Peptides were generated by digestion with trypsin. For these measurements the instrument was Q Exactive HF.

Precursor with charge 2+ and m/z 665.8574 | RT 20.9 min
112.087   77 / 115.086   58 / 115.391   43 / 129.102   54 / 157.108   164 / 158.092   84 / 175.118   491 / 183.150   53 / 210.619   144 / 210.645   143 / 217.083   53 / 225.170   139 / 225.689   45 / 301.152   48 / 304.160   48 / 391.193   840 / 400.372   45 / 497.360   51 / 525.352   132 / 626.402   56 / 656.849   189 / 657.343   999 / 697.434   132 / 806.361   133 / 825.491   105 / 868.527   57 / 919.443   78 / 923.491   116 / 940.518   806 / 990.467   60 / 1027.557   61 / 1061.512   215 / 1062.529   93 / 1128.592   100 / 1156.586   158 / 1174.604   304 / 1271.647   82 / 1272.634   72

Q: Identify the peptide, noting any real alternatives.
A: RLAAITAQDSER 99%

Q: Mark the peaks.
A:
| m/z | ion |
|---|---|
| 175.118 | y1 |
| 304.160 | y2 |
| 391.193 | y3 |
| 806.361 | y7 |
| 919.443 | y8 |
| 990.467 | y9 |
| 1061.512 | y10 |
| 1174.604 | y11 |
| 525.352 | b5 |
| 626.402 | b6 |
| 697.434 | b7 |
| 825.491 | b8 |
| 940.518 | b9 |
| 1027.557 | b10 |
| 1156.586 | b11 |
| 157.108 | y1-18 |
| 158.092 | y1-17 |
| 923.491 | b9-17 |
| 1128.592 | a11 |
| 656.849 | p-18^2 |
| 657.343 | p-17^2 |
| 217.083 | int(SE) |
| 301.152 | int(TAQ) |
| 112.087 | R-17 immonium |

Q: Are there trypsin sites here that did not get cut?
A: Total missed: 1 (after R1).